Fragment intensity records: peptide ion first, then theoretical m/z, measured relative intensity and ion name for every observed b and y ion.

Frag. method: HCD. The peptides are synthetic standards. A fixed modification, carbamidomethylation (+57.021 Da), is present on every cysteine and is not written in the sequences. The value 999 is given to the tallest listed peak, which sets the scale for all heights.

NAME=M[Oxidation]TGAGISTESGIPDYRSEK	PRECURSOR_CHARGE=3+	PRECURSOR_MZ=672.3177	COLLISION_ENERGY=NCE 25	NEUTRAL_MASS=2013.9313
894.432:999 "y7"
883.931:845 "y17^2"
734.849:632 "y13^2"
819.902:581 "y15^2"
447.719:481 "y7^2"
249.090:352 "b2"
855.421:252 "y16^2"
934.455:186 "y18^2"
682.352:148 "y5"
791.391:128 "y14^2"
691.333:121 "y12^2"
1008.430:114 "b11"
377.149:105 "b4"
1151.569:75 "y10"
306.112:71 "b3"
576.288:68 "y10^2"
341.680:64 "y5^2"
547.254:60 "b6"
640.810:55 "y11^2"
1064.537:52 "y9"
864.377:29 "b9"
532.772:28 "y9^2"
147.113:28 "y1"
504.261:28 "y8^2"
797.379:28 "y6"
1121.514:26 "b12"
1468.691:25 "y13"
434.170:25 "b5"
1007.516:25 "y8"
1280.612:18 "y11"
634.286:17 "b7"
1381.659:14 "y12"
363.187:12 "y3"
951.409:8 "b10"
519.289:8 "y4"
276.155:5 "y2"

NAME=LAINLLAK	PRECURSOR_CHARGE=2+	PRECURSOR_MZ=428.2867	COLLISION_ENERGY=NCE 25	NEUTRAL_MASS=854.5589
671.445:999 "y6"
185.128:646 "b2"
742.482:563 "y7"
558.361:328 "y5"
336.226:117 "y6^2"
412.255:115 "b4"
218.150:112 "y2"
331.234:88 "y3"
444.318:80 "y4"
525.340:61 "b5"
147.113:48 "y1"
298.213:32 "b3"
371.745:16 "y7^2"
638.424:5 "b6"
709.461:2 "b7"
279.684:1 "y5^2"

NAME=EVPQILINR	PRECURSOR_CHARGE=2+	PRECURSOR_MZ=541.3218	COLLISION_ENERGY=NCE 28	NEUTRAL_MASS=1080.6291
427.266:999 "y7^2"
853.525:159 "y7"
628.414:92 "y5"
515.330:74 "y4"
229.118:45 "b2"
402.246:37 "y3"
756.473:31 "y6"
289.162:14 "y2"
175.119:11 "y1"
476.801:6 "y8^2"
680.398:6 "b6"
567.314:5 "b5"
378.740:5 "y6^2"
454.230:4 "b4"
326.171:3 "b3"

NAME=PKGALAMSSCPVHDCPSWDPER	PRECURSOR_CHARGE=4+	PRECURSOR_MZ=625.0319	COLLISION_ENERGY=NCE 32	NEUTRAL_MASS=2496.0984
401.214:999 "y3"
747.825:408 "y12^2"
914.872:305 "y15^2"
538.335:286 "b6"
702.321:209 "y5"
649.765:202 "y10^2"
886.405:175 "y7"
516.241:166 "y4"
175.119:156 "y1"
871.357:135 "y14^2"
669.375:134 "b7"
1161.463:126 "y9"
827.840:106 "y13^2"
226.155:99 "b2"
1298.522:96 "y10"
1046.436:86 "y8"
806.357:74 "b15^2"
789.353:67 "y6"
980.393:58 "y16^2"
467.298:55 "b5"
443.706:42 "y7^2"
699.299:40 "y11^2"
1494.643:36 "y12"
378.707:35 "b8^2"
843.439:34 "b9"
1397.590:32 "y11"

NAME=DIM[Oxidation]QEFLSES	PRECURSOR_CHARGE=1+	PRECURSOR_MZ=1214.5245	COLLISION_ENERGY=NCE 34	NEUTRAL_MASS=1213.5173
633.255:999 "b5"
376.154:684 "b3"
504.212:382 "b4"
780.323:292 "b6"
229.118:159 "b2"
893.407:51 "b7"
322.124:37 "y3"
582.277:19 "y5"
435.209:14 "y4"
980.439:14 "b8"
235.092:10 "y2"
839.378:9 "y7"
711.320:8 "y6"

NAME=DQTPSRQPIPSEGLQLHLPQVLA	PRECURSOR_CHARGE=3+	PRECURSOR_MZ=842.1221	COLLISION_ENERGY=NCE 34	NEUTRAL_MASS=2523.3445
244.093:999 "b2"
203.139:691 "y2"
1023.522:675 "b9"
813.385:480 "b7"
1112.079:465 "b20^2"
999.524:437 "b18^2"
942.982:418 "b17^2"
345.140:398 "b3"
455.723:317 "b8^2"
407.196:307 "b7^2"
527.319:213 "y5"
1161.614:196 "b21^2"
512.265:129 "b9^2"
1090.613:88 "y20^2"
685.326:83 "b6"
874.452:66 "b16^2"
777.462:63 "y7"
751.422:47 "y14^2"
640.403:45 "y6"
817.910:43 "b15^2"
302.207:35 "y3"
890.546:35 "y8"
1048.050:35 "b19^2"
343.167:34 "b6^2"
753.881:28 "b14^2"
560.791:25 "b10^2"
1018.604:24 "y9"
1501.837:23 "y14"
1188.710:19 "y11"
910.438:18 "b8"

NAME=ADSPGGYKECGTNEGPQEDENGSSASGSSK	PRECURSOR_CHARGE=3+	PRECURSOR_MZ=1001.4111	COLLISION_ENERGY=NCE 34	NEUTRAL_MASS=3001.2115
465.230:999 "y5"
767.353:903 "y9"
1125.465:873 "y12"
881.396:718 "y10"
378.198:678 "y4"
623.299:574 "y7"
1010.439:570 "y11"
1254.508:563 "y13"
740.313:501 "y15^2"
536.267:495 "y6"
187.071:413 "b2"
234.145:365 "y2"
710.332:363 "y8"
321.177:262 "y3"
274.103:224 "b3"
1479.619:208 "y15"
1065.431:179 "b10"
905.400:177 "b9"
147.113:157 "y1"
1337.543:142 "b13"
1536.641:141 "y16"
648.262:126 "b7"
768.824:105 "y16^2"
1523.607:104 "b15"
1466.585:101 "b14"
1382.567:95 "y14"
533.219:92 "b10^2"
1122.452:77 "b11"
1223.500:74 "b12"
939.384:54 "b18^2"
1049.417:41 "y21^2"
833.345:40 "y17^2"
1061.419:31 "b20^2"
733.796:30 "b14^2"
969.401:29 "y20^2"
1365.065:28 "y27^2"
669.275:27 "b13^2"
776.357:27 "b8"
371.156:25 "b4"